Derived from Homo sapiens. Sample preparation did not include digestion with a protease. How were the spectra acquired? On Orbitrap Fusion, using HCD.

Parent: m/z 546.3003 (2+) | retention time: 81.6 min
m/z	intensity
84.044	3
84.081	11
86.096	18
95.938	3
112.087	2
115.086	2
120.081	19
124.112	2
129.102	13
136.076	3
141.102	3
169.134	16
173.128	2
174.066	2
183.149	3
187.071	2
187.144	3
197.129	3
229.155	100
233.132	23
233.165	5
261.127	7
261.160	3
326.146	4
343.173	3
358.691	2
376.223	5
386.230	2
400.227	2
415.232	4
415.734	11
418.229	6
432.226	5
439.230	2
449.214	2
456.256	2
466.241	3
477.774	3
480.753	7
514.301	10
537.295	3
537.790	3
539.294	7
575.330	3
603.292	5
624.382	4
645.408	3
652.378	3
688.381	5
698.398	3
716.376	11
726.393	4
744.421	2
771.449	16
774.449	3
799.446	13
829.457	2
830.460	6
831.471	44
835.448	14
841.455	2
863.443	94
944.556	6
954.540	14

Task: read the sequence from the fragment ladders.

Taking the precursor at m/z 546.3003 with its charge of 2+, we get a neutral mass of 1090.586 Da.

y series, read from the C-terminus, starting from water plus a proton (19.018):
y2 229.155: +210.137 = maybe L/I + P; order not shown
y3 376.223: +147.068 = F
y5 645.408: +269.185 = maybe L/I + R; order not shown
y6 774.449: +129.041 = E
y7 831.471: +57.022 = G
y8 944.556: +113.085 = L/I
MH+ exceeds the last y ion by 147.04, corresponding to M(+15.99)

Beginning at a proton (1.007), read the b ions from the N-terminus:
b2 261.127: +260.120 = maybe L/I + M(+15.99), or P + Y; order not shown
b? 603.292: +342.165 = maybe R + W; order not shown
b? 716.376: +113.084 = L/I
b? 863.443: +147.067 = F
Step from the last b ion to MH+ less water: 210.14 = maybe L/I + P; order not shown

Across the two ladders, b 603.292 to the complement of y 645.408: 156.10 = R

Reading, N- to C-terminus: M[+15.9949]LGERLF{210.137} (unresolved stretches are given as masses). Leu and Ile weigh the same, so both are written L.

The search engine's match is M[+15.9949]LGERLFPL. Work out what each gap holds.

210.137: PL, 210.137 by calculation
Peptide mass: 1090.585 Da (calculated).

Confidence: near certain, 99%
Peaks accounted for: 84.04 (imm. E-H2O); 86.10 (imm. L/I); 112.09 (imm. R-NH3); 120.08 (imm. F); 187.07 (int. GE); 197.13 (b2-CH4SO); 229.16 (y2); 233.13 (a2); 233.17 (int. LF-CO); 261.13 (b2); 261.16 (int. LF); 343.17 (int. GER); 358.69 (b6++); 376.22 (y3); 432.23 (b7++); 456.26 (int. LGER); 480.75 (b8++); 514.30 (precursor-CH4SO++); 537.30 (precursor-H2O++); 537.79 (precursor-NH3++); 539.29 (b5-CH4SO); 603.29 (b5); 645.41 (y5); 652.38 (b6-CH4SO); 688.38 (a6); 716.38 (b6); 774.45 (y6); 799.45 (b7-CH4SO); 831.47 (y7); 835.45 (a7); 863.44 (b7); 944.56 (y8)